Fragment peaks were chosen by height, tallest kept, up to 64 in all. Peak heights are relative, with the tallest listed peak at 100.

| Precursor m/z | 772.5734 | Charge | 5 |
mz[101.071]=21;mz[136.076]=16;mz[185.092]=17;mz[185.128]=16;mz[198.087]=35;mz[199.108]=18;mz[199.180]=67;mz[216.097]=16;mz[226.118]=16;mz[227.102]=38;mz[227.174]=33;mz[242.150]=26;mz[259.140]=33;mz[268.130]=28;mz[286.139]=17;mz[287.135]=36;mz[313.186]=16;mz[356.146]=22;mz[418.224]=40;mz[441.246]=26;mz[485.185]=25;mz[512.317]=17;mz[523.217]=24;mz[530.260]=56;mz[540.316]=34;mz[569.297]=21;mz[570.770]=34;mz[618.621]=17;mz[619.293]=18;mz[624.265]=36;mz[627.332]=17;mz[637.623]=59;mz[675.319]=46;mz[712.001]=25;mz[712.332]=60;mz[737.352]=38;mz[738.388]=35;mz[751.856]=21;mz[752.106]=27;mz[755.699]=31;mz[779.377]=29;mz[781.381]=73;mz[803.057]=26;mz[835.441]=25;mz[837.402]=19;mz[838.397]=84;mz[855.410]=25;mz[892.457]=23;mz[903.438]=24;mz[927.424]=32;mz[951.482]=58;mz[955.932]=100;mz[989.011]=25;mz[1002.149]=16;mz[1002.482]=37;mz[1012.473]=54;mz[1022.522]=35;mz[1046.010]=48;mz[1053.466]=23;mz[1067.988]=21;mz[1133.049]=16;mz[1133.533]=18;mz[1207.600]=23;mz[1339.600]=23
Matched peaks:
mz,ion
101.071,imm Q
198.087,b3-18
216.097,b3
226.118,int GAP
259.140,a4
287.135,b4
313.186,int ALQ
356.146,int PEE
418.224,y7(2+)
485.185,int PEEE
569.297,int PELGTA
618.621,y16(3+)
637.623,y17(3+)
675.319,y18(3+)
738.388,y6
755.699,y20(3+)
779.377,y21(3+)
803.057,y22(3+)
835.441,y7
837.402,b10-18
855.410,b10
892.457,y8
927.424,y16(2+)
955.932,y17(2+)
1002.149,y27(3+)
1002.482,y27(3+) isotope
1012.473,y18(2+)
1067.988,y19-17(2+)
1133.049,y20(2+)
1339.600,b14
Proposed peptides:
- GTGAPELGTAPEEELAALQLGPTHHEC(+57.02)EAGPPHDTLR - 90%
Molecular formula: C164H256N48O58S; Monoisotopic mass: 3857.8279 Da; Explained intensity: 45%; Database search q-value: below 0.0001; Measured neutral mass: 3857.831 Da
Likely also present: IIPSTPFPQEGQALTLTC(+57.02)ESK, charge 3, m/z 773.06; its peaks: b2 227.174, y4 523.217, y5 624.265, y6 737.352, y7 838.397, y8 951.482, y9 1022.522, y11 1207.600

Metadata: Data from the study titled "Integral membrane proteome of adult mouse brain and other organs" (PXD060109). This one is from Mus musculus. Conditions of this sample: genotype: wild type; material: forebrain; extract: integral membrane fraction (carbonate-extracted); time: adult. Enzyme used for proteolysis: trypsin.